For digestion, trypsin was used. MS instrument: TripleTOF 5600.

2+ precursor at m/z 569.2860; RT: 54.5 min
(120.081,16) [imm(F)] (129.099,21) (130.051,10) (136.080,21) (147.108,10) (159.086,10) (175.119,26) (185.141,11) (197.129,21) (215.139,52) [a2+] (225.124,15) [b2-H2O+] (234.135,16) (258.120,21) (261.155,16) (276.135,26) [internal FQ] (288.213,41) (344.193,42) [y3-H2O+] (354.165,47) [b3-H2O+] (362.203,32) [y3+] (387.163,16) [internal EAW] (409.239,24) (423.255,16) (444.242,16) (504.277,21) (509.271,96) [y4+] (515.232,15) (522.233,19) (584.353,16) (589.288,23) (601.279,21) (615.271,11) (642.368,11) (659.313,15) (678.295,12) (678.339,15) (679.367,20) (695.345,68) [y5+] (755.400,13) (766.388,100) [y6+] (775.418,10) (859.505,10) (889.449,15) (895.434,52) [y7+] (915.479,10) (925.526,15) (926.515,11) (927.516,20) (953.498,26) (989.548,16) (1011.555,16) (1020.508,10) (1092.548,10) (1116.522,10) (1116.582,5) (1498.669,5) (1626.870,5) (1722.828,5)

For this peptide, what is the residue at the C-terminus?
Lysine, K.

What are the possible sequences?
ELEAWFQSK
Confidence in the match: 0.99

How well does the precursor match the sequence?
The m/z calculates to 569.2824, so the error is +6.3 ppm.

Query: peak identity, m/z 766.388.
Assignment for m/z 766.388: y6+, i.e. the last 6 residues (AWFQSK), charge 1+.